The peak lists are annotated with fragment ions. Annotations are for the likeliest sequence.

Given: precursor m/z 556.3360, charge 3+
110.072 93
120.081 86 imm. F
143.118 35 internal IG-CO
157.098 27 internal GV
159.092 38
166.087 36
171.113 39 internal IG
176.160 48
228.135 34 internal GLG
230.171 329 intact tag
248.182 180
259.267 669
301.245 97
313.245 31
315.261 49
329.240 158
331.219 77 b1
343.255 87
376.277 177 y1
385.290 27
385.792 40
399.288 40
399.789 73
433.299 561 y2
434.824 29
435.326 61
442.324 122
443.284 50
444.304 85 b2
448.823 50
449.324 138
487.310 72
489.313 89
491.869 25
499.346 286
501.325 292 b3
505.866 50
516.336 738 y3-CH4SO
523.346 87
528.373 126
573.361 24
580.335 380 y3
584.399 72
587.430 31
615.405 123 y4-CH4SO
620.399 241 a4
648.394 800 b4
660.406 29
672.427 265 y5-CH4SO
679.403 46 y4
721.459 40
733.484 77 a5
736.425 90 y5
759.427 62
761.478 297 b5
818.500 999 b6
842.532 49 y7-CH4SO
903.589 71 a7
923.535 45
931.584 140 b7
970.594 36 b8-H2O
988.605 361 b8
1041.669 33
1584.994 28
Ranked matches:
1) [TMT6plex]-TIGFIGLGVM[Oxidation]GK[TMT6plex] (prob. 99%)
Modifications: a TMT 6/10/11-plex tag on the N-terminus, oxidation on M10 and a TMT 6/10/11-plex tag on K12; Monoisotopic mass: 1665.9893 Da; Precursor error: -1.9 ppm; Explained intensity: 67%; Bond coverage: 11 of 11; From protein: Uncharacterized oxidoreductase YkwC (ykwC, O34948); Residues: 4-15; Neutral mass: 1665.986 Da; Order taken from the database: none

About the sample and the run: Organism of origin: Bacillus subtilis PY79. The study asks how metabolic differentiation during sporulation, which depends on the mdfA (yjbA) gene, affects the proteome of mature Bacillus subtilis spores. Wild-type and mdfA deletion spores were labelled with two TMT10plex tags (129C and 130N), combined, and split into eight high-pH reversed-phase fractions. Sample conditions: strain: PY79; material: mature spores; extract: high pH reversed-phase peptide fraction; fraction: 8. Peptides were produced with trypsin as the protease. These spectra were measured on Orbitrap Fusion.